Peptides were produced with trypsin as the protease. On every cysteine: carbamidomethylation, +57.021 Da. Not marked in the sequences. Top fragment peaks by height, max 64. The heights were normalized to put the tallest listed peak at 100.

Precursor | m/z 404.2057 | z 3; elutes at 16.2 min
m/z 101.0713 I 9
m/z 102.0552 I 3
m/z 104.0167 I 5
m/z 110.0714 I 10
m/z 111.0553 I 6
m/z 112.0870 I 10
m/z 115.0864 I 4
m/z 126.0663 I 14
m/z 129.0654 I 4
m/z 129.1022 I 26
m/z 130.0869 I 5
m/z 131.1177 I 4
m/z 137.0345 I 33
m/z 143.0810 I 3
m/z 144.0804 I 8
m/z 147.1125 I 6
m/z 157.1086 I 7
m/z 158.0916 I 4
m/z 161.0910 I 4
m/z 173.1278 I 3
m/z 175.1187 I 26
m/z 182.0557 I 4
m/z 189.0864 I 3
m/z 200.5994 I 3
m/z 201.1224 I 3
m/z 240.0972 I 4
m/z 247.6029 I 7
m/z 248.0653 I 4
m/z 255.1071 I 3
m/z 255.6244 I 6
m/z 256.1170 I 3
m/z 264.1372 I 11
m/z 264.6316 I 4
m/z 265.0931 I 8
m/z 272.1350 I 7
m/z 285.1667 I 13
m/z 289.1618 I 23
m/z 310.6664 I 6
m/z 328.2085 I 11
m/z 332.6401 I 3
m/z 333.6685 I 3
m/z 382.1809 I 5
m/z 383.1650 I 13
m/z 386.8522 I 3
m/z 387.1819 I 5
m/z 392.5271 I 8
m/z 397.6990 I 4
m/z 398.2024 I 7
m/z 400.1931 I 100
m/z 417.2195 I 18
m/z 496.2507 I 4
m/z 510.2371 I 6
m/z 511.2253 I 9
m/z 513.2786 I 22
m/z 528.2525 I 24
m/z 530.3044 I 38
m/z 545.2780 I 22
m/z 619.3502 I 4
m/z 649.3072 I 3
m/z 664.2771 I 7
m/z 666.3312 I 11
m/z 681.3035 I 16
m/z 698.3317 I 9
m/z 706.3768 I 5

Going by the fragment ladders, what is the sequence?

The uncharged mass of the precursor at m/z 404.2057 (3+) is 1209.595 Da.

With water plus a proton (19.018) as the starting point, the y ladder from the C-terminus reads:
y1 175.1187: +156.1009 = R
y2 289.1618: +114.0431 = N
y3 417.2195: +128.0577 = Q
y4 545.2780: +128.0585 = Q
y5 698.3317: +153.0537 = H(+15.99)
End of the y ladder to MH+: 512.27 = a gap that this step does not resolve

b series from the N-terminal end, starting value H+ (1.007):
b2 285.1667: +284.1594 = a gap consistent with Q + R
b3 400.1931: +115.0264 = D
b4 513.2786: +113.0855 = L/I
b5 666.3312: +153.0526 = H(+15.99)

Together the steps give (284.1594 Da)DLH(ox)QQNR, with each open stretch written as its mass. Each L may be isoleucine.

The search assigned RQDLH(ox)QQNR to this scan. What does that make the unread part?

284.1594 Da is RQ, whose residues add up to 284.160.
The peptide's calculated mass is 1209.596 Da.

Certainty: strong, 90%
Identified fragments:
- 400.1931: b(3)
- 175.1187: y(1)
- 528.2525: y(4)-NH3
- 289.1618: y(2)
- 545.2780: y(4)
- 513.2786: b(4)
- 417.2195: y(3)
- 681.3035: y(5)-NH3
- 285.1667: b(2)
- 383.1650: b(3)-NH3
- 666.3312: b(5)
- 110.0714: imm. H
- 112.0870: imm. R-NH3
- 101.0713: imm. Q
- 698.3317: y(5)
- 272.1350: y(2)-NH3
- 398.2024: precursor-H2O+++
- 157.1086: y(1)-H2O
- 510.2371: b(8)-NH3++
- 382.1809: b(3)-H2O
- 264.6316: y(4)-NH3++
- 496.2507: b(4)-NH3
- 158.0916: y(1)-NH3
- 397.6990: b(6)++
- 649.3072: b(5)-NH3
- 200.5994: b(3)++
- 333.6685: b(5)++